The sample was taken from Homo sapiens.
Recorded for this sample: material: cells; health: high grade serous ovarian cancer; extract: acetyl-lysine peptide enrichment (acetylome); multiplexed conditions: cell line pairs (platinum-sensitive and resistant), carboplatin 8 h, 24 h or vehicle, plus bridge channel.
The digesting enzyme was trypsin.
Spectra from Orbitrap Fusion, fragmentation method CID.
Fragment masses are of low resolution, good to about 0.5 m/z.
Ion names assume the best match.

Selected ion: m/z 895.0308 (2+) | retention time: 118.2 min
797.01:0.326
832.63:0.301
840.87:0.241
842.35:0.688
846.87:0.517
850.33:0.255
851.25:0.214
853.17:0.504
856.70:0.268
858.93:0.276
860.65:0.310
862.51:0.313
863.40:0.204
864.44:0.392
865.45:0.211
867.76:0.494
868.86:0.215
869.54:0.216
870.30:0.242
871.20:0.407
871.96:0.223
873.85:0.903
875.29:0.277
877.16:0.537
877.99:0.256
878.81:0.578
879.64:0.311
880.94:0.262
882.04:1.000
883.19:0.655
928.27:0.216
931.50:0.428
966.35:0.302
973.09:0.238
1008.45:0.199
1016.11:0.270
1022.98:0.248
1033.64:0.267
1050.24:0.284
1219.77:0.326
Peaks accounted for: 1033.64 y9, 1219.77 y11 +SV
Peptide call: [TMT6plex]-NLLSVAYK[Acetyl]NVIGAR [weak, 60%] or [TMT6plex]-LNIPWNHIRLQR [very weak, 15%] or another sequence or form [very weak, 25%]